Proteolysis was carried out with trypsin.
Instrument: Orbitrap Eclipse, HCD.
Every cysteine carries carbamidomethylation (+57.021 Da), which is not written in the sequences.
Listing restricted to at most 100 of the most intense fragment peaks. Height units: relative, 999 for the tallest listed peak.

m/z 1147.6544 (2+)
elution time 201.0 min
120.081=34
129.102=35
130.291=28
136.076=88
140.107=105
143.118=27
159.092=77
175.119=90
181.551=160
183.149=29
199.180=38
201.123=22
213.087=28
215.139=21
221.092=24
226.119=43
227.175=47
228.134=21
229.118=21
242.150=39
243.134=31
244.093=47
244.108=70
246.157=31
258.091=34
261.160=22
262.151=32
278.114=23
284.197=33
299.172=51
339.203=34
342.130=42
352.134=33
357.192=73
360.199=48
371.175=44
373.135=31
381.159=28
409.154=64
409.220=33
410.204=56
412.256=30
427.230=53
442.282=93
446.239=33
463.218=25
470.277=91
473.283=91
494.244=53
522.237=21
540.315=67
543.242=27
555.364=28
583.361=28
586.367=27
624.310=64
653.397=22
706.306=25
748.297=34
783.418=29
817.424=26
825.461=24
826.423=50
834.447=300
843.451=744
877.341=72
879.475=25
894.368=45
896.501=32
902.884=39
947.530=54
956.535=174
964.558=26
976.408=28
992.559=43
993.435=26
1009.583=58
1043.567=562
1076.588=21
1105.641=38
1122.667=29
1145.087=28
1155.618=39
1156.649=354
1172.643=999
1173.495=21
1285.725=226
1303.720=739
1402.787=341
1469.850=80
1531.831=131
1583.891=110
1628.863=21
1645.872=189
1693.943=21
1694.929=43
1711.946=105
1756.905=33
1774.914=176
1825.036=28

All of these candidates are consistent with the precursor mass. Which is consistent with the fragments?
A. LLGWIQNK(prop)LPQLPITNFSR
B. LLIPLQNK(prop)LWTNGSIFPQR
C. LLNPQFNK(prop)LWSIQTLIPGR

A
Matched b and y ion counts: 19 for A, 2 for B and 4 for C.

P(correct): 90%
Annotation:
y10 1172.64
y7 834.45
y11 1285.73
y13 1583.89
y14 1711.95
a4 442.28
b4 470.28
y1 175.12
y12 1469.85
immonium W 159.09
int(LGW) 357.19
int(IQNK(prop)) 540.32
y5 624.31
b8 1009.58
y8 947.53
int(QNK(prop)) 427.23
b2 227.18
b8-NH3 992.56
y14-NH3 1694.93
y10-NH3 1155.62
b9-NH3 1105.64
a2 199.18
immonium F 120.08
int(LPQ) 339.20
b3 284.20
y3 409.22
y2 262.15
int(NK(prop)L) 412.26
b9 1122.67
y15 1825.04
a5 555.36
b5 583.36
y7-NH3 817.42
b7 825.46
y14-H2O 1693.94